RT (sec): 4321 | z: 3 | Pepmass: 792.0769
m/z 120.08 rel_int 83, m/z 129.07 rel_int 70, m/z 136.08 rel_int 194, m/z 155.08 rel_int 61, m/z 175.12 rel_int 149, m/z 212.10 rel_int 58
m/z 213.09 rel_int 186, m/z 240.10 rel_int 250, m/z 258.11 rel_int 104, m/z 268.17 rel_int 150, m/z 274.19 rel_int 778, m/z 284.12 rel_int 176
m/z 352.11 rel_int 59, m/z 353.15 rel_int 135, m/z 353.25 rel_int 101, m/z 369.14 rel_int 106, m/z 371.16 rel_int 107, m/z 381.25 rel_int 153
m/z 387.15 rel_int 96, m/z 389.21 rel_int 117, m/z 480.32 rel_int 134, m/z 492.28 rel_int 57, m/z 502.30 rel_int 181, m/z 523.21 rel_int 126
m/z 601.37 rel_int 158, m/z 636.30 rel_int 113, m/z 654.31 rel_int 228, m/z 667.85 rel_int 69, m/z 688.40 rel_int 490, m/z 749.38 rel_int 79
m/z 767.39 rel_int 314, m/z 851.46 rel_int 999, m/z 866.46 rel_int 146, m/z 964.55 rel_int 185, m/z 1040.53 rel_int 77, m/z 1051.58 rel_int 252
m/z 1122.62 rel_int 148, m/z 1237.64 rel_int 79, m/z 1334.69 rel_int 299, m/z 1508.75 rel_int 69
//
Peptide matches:
1) EQEPGLIVSSPDASIYSVIDVR [0.99]
Formula: C104H168N26O37
Mass error: +1.1 ppm
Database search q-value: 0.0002
Residues whose order the peaks leave open: E1-Q2, P4-L6
Peak assignments: 851.46 = y7 | 274.19 = y2 | 688.40 = y6 | 767.39 = b7 | 1334.69 = y12 | 1051.58 = y9 | 240.10 = b2-H2O | 654.31 = b6 | 136.08 = Imm-Y | 213.09 = PD internal | 964.55 = y8 | 502.30 = y4 | 284.12 = EPG internal | 601.37 = y5 | 381.25 = PGLI internal | 268.17 = PGL internal | 175.12 = y1 | 1122.62 = y10 | 866.46 = b8 | 480.32 = PGLIV internal | 523.21 = b5-H2O | 389.21 = y3 | 636.30 = b6-H2O | 371.16 = SPDA internal | 369.14 = b3-H2O | 258.11 = b2 | 387.15 = b3 | 1237.64 = y11 | 749.38 = b7-H2O | 1040.53 = b10 | 667.85 = y12^2 | 1508.75 = y14 | 155.08 = PG internal

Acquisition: Peptides were generated by digestion with trypsin. Which instrument and fragmentation? Orbitrap Exploris 480 and HCD.